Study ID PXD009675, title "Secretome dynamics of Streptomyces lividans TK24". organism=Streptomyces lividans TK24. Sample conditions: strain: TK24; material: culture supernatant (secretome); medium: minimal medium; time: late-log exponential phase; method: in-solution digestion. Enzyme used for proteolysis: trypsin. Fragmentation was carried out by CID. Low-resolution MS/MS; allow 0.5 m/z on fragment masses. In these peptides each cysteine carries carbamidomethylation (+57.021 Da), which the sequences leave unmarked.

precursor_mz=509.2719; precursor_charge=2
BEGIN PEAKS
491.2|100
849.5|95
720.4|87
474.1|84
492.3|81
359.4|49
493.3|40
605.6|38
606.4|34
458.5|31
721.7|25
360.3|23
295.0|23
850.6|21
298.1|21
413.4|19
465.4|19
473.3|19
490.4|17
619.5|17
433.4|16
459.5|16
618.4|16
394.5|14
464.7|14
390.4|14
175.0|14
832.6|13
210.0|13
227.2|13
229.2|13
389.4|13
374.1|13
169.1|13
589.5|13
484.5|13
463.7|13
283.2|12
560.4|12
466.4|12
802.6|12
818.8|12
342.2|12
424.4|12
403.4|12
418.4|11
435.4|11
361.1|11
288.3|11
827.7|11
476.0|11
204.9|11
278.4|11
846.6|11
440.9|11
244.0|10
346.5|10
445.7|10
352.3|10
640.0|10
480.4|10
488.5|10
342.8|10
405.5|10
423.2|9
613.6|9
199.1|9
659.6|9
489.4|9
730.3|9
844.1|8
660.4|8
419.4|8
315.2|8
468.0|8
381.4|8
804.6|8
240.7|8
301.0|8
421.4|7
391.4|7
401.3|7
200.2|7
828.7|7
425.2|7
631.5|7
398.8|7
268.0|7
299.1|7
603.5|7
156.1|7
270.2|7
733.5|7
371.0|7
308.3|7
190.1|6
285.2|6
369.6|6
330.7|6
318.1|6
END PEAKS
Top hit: APEDFVALR - 0.99
Mods: none
Molecular formula: C46H72N12O14
Share of listed intensity explained: 28%
Bonds covered: 7 of 8
Protein match: D-alanyl-D-alanine dipeptidase (SLIV_30780, A0ABM5RAE5)
Measured neutral mass: 1016.529 Da
Explained peaks:
  169.1 b2
  288.3 y2
  359.4 y3
  413.4 b4
  458.5 y4
  474.1 y8(2+)
  560.4 b5
  605.6 y5
  631.5 a6
  720.4 y6
  849.5 y7
  850.6 y7 13C